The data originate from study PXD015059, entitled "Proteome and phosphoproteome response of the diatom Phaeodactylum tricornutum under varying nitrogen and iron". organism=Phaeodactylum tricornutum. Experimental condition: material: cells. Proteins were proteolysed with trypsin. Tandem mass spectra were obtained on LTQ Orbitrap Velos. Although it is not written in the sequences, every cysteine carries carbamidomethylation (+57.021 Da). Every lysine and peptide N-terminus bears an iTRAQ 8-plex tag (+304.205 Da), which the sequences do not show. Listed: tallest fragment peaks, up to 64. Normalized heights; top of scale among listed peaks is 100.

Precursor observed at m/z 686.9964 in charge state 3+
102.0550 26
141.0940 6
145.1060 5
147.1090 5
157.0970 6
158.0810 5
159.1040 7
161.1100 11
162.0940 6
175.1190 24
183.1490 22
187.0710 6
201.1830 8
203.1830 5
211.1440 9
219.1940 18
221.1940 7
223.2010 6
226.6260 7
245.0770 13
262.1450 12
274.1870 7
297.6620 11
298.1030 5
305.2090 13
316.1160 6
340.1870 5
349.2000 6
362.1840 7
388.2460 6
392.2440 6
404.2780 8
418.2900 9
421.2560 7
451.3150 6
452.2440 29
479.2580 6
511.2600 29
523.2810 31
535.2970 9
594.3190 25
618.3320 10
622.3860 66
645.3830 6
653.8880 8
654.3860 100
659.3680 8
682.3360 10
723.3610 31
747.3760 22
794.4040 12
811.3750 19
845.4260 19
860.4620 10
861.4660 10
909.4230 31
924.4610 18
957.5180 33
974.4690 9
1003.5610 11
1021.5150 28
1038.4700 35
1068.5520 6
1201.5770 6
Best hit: M[Oxidation]AAEADEPLEM[Oxidation]NFVR
Reliability: 99%
PTMs: oxidation on M1 and oxidation on M11 | Chemical formula: C80[13C]7H139N22[15N]O30S2 | Monoisotopic mass: 2057.9705 Da | Precursor error: -1.5 ppm | Share of listed intensity explained: 55% | Taxon: Phaeodactylum tricornutum | Observed mass: 2057.967 Da
Matched peaks:
  102.0550 imm(E)
  175.1190 y_1
  274.1870 y_2
  298.1030 EAD-H2O internal
  316.1160 EAD internal
  340.1870 EPL internal
  421.2560 y_3
  452.2440 b_1
  479.2580 y_8-CH4SO++
  511.2600 y_8++
  523.2810 b_2
  535.2970 y_4
  594.3190 b_3
  618.3320 y_5-CH4SO
  659.3680 b_4-CH4SO
  682.3360 y_5
  723.3610 b_4
  747.3760 y_6-CH4SO
  794.4040 b_5
  811.3750 y_6
  845.4260 b_6-CH4SO
  860.4620 y_7-CH4SO
  861.4660 y_7-CH4SO 13C
  909.4230 b_6
  924.4610 y_7
  957.5180 y_8-CH4SO
  974.4690 b_7-CH4SO
  1021.5150 y_8
  1038.4700 b_7
  1201.5770 y_10-CH4SO